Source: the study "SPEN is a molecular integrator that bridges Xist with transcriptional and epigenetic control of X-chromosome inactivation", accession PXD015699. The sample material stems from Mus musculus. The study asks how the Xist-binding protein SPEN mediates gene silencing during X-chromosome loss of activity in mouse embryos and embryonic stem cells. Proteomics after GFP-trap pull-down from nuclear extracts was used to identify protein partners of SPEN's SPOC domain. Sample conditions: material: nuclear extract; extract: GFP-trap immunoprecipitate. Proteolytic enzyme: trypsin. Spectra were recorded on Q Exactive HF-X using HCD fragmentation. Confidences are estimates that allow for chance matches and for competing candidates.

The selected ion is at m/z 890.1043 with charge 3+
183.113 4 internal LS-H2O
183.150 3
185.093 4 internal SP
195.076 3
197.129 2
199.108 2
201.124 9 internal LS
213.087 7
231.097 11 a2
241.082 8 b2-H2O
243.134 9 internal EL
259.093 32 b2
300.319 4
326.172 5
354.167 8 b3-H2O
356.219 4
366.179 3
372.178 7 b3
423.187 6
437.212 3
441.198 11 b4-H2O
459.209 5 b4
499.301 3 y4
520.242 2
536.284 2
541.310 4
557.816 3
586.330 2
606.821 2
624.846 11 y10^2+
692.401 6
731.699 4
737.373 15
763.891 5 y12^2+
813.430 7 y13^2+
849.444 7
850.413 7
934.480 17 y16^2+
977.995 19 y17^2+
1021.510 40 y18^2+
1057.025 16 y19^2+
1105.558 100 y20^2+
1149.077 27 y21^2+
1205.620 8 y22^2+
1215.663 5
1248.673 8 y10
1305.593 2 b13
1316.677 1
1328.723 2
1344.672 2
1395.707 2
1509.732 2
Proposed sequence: EELSPASSGNAVYDFFIGRELNPR [99%]
Calculated mass: 2667.2929 Da | Precursor error: -0.7 ppm | Share of listed intensity explained: 77% | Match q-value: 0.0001 | Source protein: Delta(14)-sterol reductase LBR (Lbr, Q3U9G9) | Protein's organism: Mus musculus | Order not shown by the fragments: G9-A11, F15-E20, L21-R24